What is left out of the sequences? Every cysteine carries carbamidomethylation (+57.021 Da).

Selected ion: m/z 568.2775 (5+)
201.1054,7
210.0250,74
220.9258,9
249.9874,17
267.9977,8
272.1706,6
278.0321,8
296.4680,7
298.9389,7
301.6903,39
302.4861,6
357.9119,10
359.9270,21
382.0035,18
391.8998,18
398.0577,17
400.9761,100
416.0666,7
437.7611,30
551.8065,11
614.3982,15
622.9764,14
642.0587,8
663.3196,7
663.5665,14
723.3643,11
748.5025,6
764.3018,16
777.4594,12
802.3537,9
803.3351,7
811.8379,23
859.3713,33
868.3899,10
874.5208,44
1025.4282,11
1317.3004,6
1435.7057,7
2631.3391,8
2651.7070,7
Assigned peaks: y2 272.17, y7^2+ 437.76, y9^2+ 551.81, y5 614.40, y12^2+ 723.36, y6 777.46, b15-NH3^2+ 802.35, b16-H2O^2+ 859.37, b16^2+ 868.39, y7 874.52
Suggested sequence: LGAQREAMDPGEHPMDPMPYTKLPR (0.90)
Molecular formula: C122H193N35O37S3; Monoisotopic mass: 2836.3459 Da; Error: +1.8 ppm; Intensity explained: 26%; Backbone bonds with an ion: 6 of 24; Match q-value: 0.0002; Neutral mass: 2836.351 Da

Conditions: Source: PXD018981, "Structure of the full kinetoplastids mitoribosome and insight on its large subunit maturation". Species in the dataset: Leishmania tarentolae and Trypanosoma cruzi cruzi. Peptides were produced with trypsin as the protease. Recorded on Q Exactive.